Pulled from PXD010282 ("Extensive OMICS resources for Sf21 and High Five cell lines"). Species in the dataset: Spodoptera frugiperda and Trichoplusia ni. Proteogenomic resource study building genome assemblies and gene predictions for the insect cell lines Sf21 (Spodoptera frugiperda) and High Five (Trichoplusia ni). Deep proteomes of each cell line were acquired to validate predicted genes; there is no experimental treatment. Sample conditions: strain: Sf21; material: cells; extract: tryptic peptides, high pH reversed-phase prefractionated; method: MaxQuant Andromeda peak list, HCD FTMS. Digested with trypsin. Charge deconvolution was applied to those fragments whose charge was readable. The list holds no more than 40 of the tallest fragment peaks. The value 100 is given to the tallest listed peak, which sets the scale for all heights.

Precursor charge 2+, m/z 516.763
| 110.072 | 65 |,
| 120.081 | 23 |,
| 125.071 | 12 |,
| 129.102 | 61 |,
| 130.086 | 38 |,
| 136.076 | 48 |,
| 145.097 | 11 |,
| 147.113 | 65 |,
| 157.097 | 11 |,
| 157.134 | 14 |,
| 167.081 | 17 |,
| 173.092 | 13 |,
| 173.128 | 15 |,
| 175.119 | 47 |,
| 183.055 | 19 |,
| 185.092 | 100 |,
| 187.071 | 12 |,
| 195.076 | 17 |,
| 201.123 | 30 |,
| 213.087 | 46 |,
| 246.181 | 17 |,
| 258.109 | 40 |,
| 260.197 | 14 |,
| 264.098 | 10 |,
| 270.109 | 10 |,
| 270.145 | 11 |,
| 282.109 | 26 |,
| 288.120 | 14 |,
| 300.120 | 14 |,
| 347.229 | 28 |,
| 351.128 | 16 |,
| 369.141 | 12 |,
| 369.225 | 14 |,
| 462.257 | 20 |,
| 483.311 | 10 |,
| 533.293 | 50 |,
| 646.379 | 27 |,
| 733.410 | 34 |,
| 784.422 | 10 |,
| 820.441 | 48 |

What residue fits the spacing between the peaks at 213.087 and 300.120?
A gap of 87.033 fits serine (S), residue mass 87.032.

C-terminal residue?
Lysine, K.

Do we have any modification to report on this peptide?
No.

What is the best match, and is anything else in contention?
DPSSIADTVK - almost certain, 99%

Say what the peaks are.
a2 (185.092), y1 (147.113), y1-H2O (129.102), y5 (533.293), y8 (820.441), b2 (213.087), y1-NH3 (130.086), y7 (733.410), internal SI (201.123), y3 (347.229), y6 (646.379), b3-H2O (282.109), y4 (462.257), b2-H2O (195.076), y2 (246.181), internal SI-CO (173.128), b3 (300.120), internal ADT (288.120), b4-H2O (369.141), internal AD (187.071), internal ADT-H2O (270.109)

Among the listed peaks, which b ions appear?
b2 and b3.